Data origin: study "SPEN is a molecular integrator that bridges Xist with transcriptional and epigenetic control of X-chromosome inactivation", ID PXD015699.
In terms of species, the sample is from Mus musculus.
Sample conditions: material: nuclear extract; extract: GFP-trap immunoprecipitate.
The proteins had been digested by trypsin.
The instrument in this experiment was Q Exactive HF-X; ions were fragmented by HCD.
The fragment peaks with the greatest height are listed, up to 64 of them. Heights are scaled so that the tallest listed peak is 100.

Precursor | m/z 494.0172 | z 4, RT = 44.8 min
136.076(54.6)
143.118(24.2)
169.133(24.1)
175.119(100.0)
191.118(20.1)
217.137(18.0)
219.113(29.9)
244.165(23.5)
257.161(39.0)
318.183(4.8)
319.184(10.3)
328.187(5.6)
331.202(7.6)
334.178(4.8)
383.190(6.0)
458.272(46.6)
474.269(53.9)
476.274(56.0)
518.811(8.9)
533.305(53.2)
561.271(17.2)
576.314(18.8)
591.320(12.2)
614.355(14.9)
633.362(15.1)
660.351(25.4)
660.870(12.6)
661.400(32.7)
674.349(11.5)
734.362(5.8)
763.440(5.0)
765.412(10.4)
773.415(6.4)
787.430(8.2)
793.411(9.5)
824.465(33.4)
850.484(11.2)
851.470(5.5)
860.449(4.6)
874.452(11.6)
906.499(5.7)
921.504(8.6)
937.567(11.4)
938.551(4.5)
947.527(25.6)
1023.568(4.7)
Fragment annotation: 136.076 is imm(Y), 175.119 is y1, 328.187 is int(DVL), 331.202 is y6²⁺, 383.190 is int(PADV), 458.272 is y4-H2O, 474.269 is y13³⁺, 518.811 is y9²⁺, 533.305 is y5, 661.400 is y6, 824.465 is y7, 906.499 is y17-NH3²⁺
Proposed peptide: GSITHGTPADVLYKGTISR (prob. 90%)
Elemental formula: C86H141N25O28
Share of listed intensity explained: 44%
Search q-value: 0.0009
Species: Mus musculus